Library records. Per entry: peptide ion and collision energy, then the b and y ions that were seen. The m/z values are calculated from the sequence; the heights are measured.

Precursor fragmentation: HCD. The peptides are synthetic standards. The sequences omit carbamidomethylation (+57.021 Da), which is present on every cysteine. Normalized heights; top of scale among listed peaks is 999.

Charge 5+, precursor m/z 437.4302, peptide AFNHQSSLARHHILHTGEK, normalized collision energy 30
147.113 795 y1
219.113 286 b2
276.155 72 y2
286.145 347 y5²⁺
333.177 473 y3
342.687 122 y6²⁺
434.225 999 y4
467.759 97 y8²⁺
471.269 87 y12³⁺
500.279 139 y13³⁺
529.290 289 y14³⁺
571.283 920 y5
617.656 325 b16³⁺
617.663 325 y16³⁺
684.367 899 y6
749.916 107 y13²⁺
793.432 126 y14²⁺

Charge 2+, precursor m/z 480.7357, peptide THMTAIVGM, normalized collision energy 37
150.058 999 y1
207.080 789 y2
239.114 627 b2
306.148 61 y3
370.154 441 b3
471.202 209 b4
542.239 687 b5
655.323 340 b6
811.413 24 b8

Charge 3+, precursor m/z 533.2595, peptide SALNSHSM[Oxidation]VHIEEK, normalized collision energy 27
147.113 54 y1
159.076 296 b2
272.160 65 b3
276.155 107 y2
328.174 19 y5²⁺
377.708 5 y6²⁺
386.203 17 b4
405.198 46 y3
473.235 10 b5
494.742 51 y8²⁺
518.282 57 y4
540.748 52 b10²⁺
563.271 177 y9²⁺
597.290 21 b11²⁺
606.788 286 y10²⁺
610.294 11 b6
661.812 138 b12²⁺
663.809 609 y11²⁺
720.351 999 y12²⁺
726.333 79 b13²⁺
754.409 21 y6
755.870 110 y13²⁺
844.362 5 b8
901.445 7 y7
943.430 7 b9
988.477 54 y8
1125.536 6 y9